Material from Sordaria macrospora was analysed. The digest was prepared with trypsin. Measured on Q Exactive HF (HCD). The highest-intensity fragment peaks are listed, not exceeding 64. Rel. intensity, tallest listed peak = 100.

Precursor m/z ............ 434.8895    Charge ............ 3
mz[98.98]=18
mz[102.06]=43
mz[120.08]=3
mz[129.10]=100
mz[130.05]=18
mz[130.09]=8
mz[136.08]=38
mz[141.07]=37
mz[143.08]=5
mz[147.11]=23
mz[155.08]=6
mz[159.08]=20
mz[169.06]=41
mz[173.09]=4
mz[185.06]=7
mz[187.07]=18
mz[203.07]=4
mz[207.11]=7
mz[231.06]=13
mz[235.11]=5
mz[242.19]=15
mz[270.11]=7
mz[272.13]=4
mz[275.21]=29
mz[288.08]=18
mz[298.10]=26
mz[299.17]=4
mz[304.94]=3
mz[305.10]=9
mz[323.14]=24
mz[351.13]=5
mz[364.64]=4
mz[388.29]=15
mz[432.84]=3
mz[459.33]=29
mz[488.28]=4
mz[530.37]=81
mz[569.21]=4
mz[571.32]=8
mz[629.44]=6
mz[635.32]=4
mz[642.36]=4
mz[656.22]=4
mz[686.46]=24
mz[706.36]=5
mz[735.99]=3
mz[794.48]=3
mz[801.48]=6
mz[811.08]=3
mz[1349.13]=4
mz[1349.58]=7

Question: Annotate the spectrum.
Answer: 147.11 -> y1 +K, 275.21 -> y2 +K, 388.29 -> y3 +L, 459.33 -> y4 +A, 530.37 -> y5 +A, 629.44 -> y6 +V, 686.46 -> y7 +G, 801.48 -> y8 +D, 187.07 -> b2 +EG, 129.10 -> y1-H2O, 130.09 -> y1-NH3, 169.06 -> b2-H2O, 298.10 -> b3-H2O, 656.22 -> b7-H2O, 102.06 -> a1, 159.08 -> a2, 143.08 -> int. AA, 203.07 -> int. DD-CO, 231.06 -> int. DD, 242.19 -> int. LK, 272.13 -> int. DGV, 288.08 -> int. DDG, 299.17 -> int. GVAA

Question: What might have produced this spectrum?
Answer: EGEADDGVAALKK, confident, 99%

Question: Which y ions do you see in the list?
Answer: y1, y2, y3, y4, y5, y6, y7 and y8.

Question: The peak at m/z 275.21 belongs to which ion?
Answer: At m/z 275.21 the ion is y2, which denotes the last 2 residues (KK), charge 1+.

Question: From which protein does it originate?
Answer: GrpE protein homolog (SMACR_06214, A0A8S8ZRF6), residues 67 to 79.